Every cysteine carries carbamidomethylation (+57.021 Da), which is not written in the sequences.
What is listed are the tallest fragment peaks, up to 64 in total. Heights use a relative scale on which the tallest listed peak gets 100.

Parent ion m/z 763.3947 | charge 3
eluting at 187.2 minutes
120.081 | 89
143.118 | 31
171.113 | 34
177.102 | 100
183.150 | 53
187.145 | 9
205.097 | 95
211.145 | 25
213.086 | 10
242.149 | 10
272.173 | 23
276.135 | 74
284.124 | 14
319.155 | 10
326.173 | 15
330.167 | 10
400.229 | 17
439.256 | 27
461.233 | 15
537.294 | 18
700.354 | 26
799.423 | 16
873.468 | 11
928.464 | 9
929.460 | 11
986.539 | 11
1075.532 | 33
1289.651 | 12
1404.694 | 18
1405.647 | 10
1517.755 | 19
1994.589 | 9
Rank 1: GFAVADPILDTLFEVYHQPR (prob. 99%)
Elemental formula: C107H158N26O30; Precursor error: -0.6 ppm; Share of listed intensity explained: 87%; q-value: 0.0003; Taxon: Proteus mirabilis; Neutral mass: 2287.162 Da
Ion assignments: 177.10 a2 | 205.10 b2 | 120.08 imm(F) | 276.14 b3 | 183.15 PI-CO internal | 171.11 AV internal | 1075.53 y8 | 143.12 AV-CO internal | 439.26 DPIL internal | 700.35 y5 | 211.15 PI internal | 272.17 y2 | 1404.69 y11 | 537.29 y4 | 400.23 y3 | 799.42 y6 | 326.17 DPI internal | 284.12 ADP internal | 242.15 AVA internal | 213.09 DP internal | 330.17 LDT internal | 928.46 y7

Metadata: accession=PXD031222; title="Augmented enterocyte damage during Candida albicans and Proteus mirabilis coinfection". Species in the dataset: Candida albicans and Proteus mirabilis HI4320. Peptides were generated by digestion with trypsin. Mass spectrometer used: Q Exactive HF.